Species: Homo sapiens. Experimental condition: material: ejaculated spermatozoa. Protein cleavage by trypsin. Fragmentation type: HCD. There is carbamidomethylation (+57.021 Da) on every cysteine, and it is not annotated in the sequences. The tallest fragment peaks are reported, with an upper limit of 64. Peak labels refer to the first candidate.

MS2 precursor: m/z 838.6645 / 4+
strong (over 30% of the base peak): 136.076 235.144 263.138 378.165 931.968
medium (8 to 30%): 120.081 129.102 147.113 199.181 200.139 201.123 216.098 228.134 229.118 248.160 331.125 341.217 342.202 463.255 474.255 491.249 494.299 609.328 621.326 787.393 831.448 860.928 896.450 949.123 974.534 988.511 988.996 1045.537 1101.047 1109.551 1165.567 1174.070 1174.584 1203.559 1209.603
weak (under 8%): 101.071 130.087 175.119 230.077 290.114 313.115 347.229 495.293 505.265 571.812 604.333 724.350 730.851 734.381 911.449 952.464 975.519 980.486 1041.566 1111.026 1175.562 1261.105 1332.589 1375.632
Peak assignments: 101.071 [immonium Q], 120.081 [immonium F], 129.102 [y1-H2O], 130.087 [y1-NH3], 136.076 [immonium Y], 147.113 [y1], 200.139 [int(NI-CO)], 201.123 [int(VT)], 216.098 [int(NT)], 228.134 [int(NI)], 229.118 [int(DL)], 230.077 [int(DN)], 235.144 [a2], 248.160 [y2], 263.138 [b2], 313.115 [int(DNT-H2O)], 331.125 [int(DNT)], 342.202 [int(DLL)], 347.229 [y3], 378.165 [b3], 463.255 [a4], 491.249 [b4], 494.299 [y4], 604.333 [b5], 609.328 [y5], 724.350 [y6], 730.851 [y12 2+], 787.393 [y13 2+], 860.928 [y14 2+], 896.450 [y15 2+], 931.968 [y16 2+], 952.464 [y8], 988.511 [y17 2+], 1045.537 [y18 2+], 1101.047 [y19-NH3 2+], 1109.551 [y19 2+], 1165.567 [y20-NH3 2+], 1174.070 [y20 2+], 1203.559 [y10], 1209.603 [y21 2+], 1332.589 [y11]
Possible peptides: {"YVDLLDNTAEQNIAAFLKENHDIDDFVTK": "99%"}
Modified residues: none; Formula: C149H227N37O51; Theoretical neutral mass: 3350.6307 Da; Precursor error: -0.5 ppm; Protein match: Dynein axonemal heavy chain 3 (DNAH3, Q8TD57); Protein positions: 613-641; Organism: Homo sapiens; Precursor neutral mass: 3350.629 Da; Order taken from the database: Y1-V2, D6-T8, N20-H21, D22-I23